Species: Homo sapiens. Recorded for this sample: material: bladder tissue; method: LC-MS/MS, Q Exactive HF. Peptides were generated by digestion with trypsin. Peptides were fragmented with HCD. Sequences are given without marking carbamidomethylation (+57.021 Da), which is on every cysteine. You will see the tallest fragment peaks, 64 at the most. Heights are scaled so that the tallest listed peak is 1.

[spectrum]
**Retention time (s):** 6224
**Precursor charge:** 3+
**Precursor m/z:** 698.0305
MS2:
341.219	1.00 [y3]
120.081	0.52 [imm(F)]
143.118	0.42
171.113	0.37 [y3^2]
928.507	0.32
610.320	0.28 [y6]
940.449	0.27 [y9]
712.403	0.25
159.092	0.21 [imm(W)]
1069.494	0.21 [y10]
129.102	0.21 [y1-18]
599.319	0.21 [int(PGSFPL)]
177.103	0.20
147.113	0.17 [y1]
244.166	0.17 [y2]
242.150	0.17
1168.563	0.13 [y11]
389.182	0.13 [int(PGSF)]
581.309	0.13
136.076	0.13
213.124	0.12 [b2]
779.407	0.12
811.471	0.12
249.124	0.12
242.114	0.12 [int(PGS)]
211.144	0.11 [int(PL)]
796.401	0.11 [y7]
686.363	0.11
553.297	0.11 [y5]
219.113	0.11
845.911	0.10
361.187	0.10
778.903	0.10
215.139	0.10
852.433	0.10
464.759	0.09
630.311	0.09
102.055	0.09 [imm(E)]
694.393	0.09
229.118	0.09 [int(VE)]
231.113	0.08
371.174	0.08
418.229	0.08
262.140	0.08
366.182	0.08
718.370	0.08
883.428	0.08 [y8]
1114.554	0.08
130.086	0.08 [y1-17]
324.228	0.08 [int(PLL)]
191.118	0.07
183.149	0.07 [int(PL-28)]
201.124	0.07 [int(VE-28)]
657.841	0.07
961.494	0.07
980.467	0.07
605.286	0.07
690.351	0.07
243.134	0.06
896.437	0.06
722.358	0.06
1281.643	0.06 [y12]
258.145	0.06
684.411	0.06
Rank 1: (+42.01)-AVPGSFPLLVEGSWGPDPPK
Assignment confidence: confident, 99%
Next best: -
Modified residues: acetylation on the N-terminus | Formula: C99H146N22O28 | Precursor mass error: +0.9 ppm | Share of listed intensity explained: 55% | Protein: Protein mono-ADP-ribosyltransferase PARP14 (PARP14, Q460N5) | Location: 2-21 | Taxon: Homo sapiens | Precursor neutral mass: 2091.070 Da | Order not shown by the fragments: A1-V2, P3-L8, P16-D17